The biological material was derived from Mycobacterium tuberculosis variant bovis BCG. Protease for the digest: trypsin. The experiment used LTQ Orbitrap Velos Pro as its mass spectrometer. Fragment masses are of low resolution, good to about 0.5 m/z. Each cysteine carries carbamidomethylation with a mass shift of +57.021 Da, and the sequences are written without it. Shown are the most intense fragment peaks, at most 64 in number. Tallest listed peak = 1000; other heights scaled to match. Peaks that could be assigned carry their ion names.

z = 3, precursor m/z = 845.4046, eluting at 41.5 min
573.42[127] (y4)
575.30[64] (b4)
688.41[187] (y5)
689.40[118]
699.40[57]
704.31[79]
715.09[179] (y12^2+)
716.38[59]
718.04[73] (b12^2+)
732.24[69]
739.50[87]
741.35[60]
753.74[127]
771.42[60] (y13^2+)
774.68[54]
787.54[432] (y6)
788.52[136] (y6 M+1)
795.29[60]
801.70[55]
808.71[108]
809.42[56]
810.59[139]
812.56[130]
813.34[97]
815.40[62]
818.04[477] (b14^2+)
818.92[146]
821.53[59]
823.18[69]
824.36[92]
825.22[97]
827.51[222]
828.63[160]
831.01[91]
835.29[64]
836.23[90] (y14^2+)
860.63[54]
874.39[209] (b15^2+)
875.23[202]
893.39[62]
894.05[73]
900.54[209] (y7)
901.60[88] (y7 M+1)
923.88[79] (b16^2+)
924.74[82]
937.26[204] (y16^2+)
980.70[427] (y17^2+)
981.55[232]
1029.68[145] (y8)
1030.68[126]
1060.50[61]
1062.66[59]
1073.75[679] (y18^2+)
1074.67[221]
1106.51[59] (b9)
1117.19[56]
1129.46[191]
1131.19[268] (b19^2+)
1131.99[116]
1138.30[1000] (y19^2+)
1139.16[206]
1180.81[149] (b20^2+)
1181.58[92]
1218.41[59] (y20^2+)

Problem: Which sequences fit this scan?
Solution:
1. VCEWSSDEIRDGAEIVDWIVR [confident, 99%]